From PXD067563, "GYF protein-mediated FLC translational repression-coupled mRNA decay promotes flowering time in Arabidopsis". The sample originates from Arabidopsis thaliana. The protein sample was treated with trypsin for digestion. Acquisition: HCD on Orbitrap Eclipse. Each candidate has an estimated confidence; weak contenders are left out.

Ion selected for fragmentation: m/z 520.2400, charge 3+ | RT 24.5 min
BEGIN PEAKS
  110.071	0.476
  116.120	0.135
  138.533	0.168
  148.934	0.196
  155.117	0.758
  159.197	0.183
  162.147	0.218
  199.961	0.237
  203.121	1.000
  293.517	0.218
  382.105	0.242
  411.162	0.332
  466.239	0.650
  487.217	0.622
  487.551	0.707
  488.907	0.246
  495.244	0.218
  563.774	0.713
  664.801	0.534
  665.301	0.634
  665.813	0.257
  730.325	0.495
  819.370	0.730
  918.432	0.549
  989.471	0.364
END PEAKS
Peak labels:
- a2, 203.121
- y7, 819.370
- y10(2+), 563.774
- y13(3+) isotope, 487.551
- y4, 466.239
- y12(2+) isotope, 665.301
- y13(3+), 487.217
- y8, 918.432
- y12(2+), 664.801
- y13(2+), 730.325
- imm H, 110.071
- y9, 989.471
- DSHA internal, 411.162
- y9(2+), 495.244
Plausible peptides: {"VMDSHAVSEHFSGR": 0.99}
Molecular formula: C65H99N21O22S
Precursor error: -0.8 ppm
Matched intensity: 74%
Bonds covered: 7 of 13
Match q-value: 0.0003
Precursor neutral mass: 1557.698 Da
Stretches of unproven order: D3-S4, S8-H10, F11-R14